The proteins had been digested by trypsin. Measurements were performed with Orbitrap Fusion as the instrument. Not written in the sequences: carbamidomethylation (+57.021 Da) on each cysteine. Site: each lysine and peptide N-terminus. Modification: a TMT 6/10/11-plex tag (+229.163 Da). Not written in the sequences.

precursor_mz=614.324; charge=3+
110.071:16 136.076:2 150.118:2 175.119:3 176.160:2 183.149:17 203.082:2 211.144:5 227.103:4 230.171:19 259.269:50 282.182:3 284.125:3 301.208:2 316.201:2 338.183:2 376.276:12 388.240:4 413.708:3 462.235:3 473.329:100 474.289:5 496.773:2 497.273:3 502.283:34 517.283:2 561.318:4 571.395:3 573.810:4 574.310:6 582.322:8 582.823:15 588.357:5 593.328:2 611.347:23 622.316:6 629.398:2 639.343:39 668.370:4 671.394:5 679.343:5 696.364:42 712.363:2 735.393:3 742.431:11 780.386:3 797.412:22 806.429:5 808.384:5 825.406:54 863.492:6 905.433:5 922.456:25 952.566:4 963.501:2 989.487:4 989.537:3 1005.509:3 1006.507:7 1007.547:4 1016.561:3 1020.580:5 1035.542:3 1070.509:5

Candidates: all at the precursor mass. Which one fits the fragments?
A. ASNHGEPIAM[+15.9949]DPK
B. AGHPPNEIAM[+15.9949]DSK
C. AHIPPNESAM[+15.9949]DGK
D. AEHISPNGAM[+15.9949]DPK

A.

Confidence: 0.99
Peak annotations:
Imm-H 110.071
internal PI-CO 183.149
internal PI 211.144
internal EP 227.103
cleaved tag 230.171
internal PIA 282.182
internal GEP 284.125
b1 301.208
y1 376.276
b2 388.240
y2 473.329
a3 474.289
b3 502.283
y3 588.357
a4 611.347
b4-NH3 622.316
b4 639.343
a5 668.370
y4-CH4SO 671.394
b5-NH3 679.343
b5 696.364
y4 735.393
y5-CH4SO 742.431
a6 797.412
y5 806.429
b6-NH3 808.384
b6 825.406
b7-NH3 905.433
b7 922.456
y7-CH4SO 952.566
a8 1007.547
y7 1016.561
b8 1035.542